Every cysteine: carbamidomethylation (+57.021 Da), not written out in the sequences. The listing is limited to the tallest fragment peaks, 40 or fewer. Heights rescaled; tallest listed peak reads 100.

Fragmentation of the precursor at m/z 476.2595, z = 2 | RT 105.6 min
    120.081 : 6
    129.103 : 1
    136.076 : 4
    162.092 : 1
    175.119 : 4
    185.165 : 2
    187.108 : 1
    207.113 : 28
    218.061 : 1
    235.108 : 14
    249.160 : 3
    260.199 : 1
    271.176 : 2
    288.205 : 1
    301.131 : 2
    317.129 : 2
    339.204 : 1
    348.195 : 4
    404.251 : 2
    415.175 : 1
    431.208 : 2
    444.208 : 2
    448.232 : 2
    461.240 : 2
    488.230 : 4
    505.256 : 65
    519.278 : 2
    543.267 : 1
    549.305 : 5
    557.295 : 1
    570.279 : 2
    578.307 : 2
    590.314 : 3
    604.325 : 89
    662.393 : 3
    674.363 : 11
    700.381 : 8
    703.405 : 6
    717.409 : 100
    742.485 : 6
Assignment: SFLVGCLR
P(correct): 0.99
Elemental formula: C42H70N12O11S | Precursor error: +3.9 ppm | Matched intensity: 83% | Source protein: SAG-related sequence protein SRS40D (BN1205_065640, V4ZJH8) | Residues: 186-193 | Taxon: Toxoplasma gondii | Neutral mass: 950.504 Da | Order not shown by the fragments: S1-F2
Assigned peaks:
    120.081 : 6 "imm. F"
    129.103 : 1 "?"
    136.076 : 4 "?"
    162.092 : 1 "?"
    175.119 : 4 "y1+"
    185.165 : 2 "?"
    187.108 : 1 "?"
    207.113 : 28 "a2+"
    218.061 : 1 "GC internal"
    235.108 : 14 "b2+"
    249.160 : 3 "?"
    260.199 : 1 "?"
    271.176 : 2 "y2-NH3+"
    288.205 : 1 "y2+"
    301.131 : 2 "?"
    317.129 : 2 "VGC internal"
    339.204 : 1 "?"
    348.195 : 4 "b3+"
    404.251 : 2 "?"
    415.175 : 1 "?"
    431.208 : 2 "y3-NH3+"
    444.208 : 2 "?"
    448.232 : 2 "y3+"
    461.240 : 2 "?"
    488.230 : 4 "y4-NH3+"
    505.256 : 65 "y4+"
    519.278 : 2 "?"
    543.267 : 1 "?"
    549.305 : 5 "?"
    557.295 : 1 "?"
    570.279 : 2 "?"
    578.307 : 2 "?"
    590.314 : 3 "?"
    604.325 : 89 "y5+"
    662.393 : 3 "?"
    674.363 : 11 "?"
    700.381 : 8 "y6-NH3+"
    703.405 : 6 "?"
    717.409 : 100 "y6+"
    742.485 : 6 "?"

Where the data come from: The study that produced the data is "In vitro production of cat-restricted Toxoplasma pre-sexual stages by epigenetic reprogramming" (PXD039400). The study covers Homo sapiens and Toxoplasma gondii RH. Sample conditions: strain: RH AP2XII-1 mAID / AP2XI-2 mAID; material: infected human foreskin fibroblast cells; genotype: AP2XII-1 and AP2XI-2 conditional double knockdown (auxin-inducible degron); treatment: indole-3-acetic acid (AP2 depletion); time: 48 h; medium: DMEM with 10% fetal bovine serum. The digesting enzyme was trypsin. Instrument | Q Exactive HF.